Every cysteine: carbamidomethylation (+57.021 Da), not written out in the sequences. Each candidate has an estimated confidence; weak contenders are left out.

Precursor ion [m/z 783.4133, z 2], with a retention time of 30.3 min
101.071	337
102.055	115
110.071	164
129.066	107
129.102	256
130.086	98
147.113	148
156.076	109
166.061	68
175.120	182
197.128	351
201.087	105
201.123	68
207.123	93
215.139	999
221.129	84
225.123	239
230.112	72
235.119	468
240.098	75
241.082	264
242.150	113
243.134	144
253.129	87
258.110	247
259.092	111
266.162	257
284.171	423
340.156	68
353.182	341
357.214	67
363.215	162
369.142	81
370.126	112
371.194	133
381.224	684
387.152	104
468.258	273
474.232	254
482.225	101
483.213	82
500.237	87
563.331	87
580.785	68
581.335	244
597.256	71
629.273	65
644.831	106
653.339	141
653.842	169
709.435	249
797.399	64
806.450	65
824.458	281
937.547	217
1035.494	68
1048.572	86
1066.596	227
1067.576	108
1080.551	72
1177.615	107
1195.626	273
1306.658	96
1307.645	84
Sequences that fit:
  EIQEELDKLSPHK - 0.99
PTMs: none | Elemental formula: C68H112N18O24 | Theoretical neutral mass: 1564.8097 Da | Matched intensity: 81% | Observed mass: 1564.812 Da | Order not shown by the fragments: E1-I2
Marked peaks:
101.071	immonium Q
102.055	a1
110.071	immonium H
129.102	y1-H2O
130.086	y1-NH3
147.113	y1
201.123	internal-LS
207.123	internal-PH-CO
215.139	a2
225.123	b2-H2O
230.112	internal-QE-CO
235.119	internal-PH
240.098	internal-QE-H2O
241.082	internal-EE-H2O
242.150	internal-IQ
243.134	b2
258.110	internal-QE
259.092	internal-EE
266.162	y2-H2O
284.171	y2
353.182	b3-H2O
357.214	internal-LDK
363.215	y3-H2O
369.142	internal-QEE-H2O
371.194	b3
381.224	y3
387.152	internal-QEE
468.258	y4
482.225	b4-H2O
483.213	b4-NH3
500.237	b4
563.331	y5-H2O
581.335	y5
629.273	b5
653.339	y11-H2O^2
653.842	y11-NH3^2
709.435	y6
806.450	y7-H2O
824.458	y7
937.547	y8
1048.572	y9-H2O
1066.596	y9
1080.551	b9-H2O
1177.615	y10-H2O
1195.626	y10
1306.658	y11-NH3

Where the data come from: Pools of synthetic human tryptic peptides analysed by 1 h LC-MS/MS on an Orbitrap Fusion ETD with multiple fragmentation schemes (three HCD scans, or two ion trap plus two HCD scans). Fragmentation technique: HCD. Material: synthetic peptides.